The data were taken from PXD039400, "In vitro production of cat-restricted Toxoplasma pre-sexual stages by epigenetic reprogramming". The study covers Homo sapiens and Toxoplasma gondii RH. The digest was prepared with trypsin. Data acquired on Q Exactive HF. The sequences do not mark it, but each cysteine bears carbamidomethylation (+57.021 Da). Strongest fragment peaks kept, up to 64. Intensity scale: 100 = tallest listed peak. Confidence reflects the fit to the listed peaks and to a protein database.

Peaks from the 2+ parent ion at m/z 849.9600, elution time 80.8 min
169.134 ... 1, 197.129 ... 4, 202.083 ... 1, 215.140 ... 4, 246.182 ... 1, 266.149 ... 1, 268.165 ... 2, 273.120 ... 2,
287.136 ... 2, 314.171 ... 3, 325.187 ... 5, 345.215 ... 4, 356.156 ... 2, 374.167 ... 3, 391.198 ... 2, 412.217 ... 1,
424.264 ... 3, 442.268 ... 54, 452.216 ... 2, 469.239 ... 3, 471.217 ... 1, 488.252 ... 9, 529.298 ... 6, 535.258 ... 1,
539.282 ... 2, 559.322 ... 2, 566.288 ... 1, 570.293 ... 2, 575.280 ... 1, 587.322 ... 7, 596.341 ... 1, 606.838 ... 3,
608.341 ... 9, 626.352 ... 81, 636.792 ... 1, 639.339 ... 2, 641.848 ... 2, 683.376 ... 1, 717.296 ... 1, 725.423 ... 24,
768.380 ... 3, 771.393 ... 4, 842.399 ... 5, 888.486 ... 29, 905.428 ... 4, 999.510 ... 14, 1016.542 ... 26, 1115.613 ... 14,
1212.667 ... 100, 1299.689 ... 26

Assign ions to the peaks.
[(197.129, "b2-H2O"), (202.083, "NS internal"), (215.140, "b2"), (268.165, "b3-H2O"), (273.120, "ANS internal"), (287.136, "TAN internal"), (325.187, "PVQ internal"), (345.215, "y3"), (374.167, "TANS internal"), (391.198, "VQY internal"), (412.217, "SPVQ internal"), (442.268, "y4"), (469.239, "b5-H2O"), (488.252, "PVQY internal"), (529.298, "y5"), (587.322, "PVQYV internal"), (606.838, "y11(2+)"), (608.341, "y6-H2O"), (626.352, "y6"), (683.376, "b7"), (725.423, "y7"), (888.486, "y8"), (999.510, "y9-NH3"), (1016.542, "y9"), (1115.613, "y10"), (1212.667, "y11"), (1299.689, "y12")]

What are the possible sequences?
ITANSPVQYVPSPPTK (99%)

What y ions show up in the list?
y3, y4, y5, y6, y7, y8, y9, y10, y11 and y12.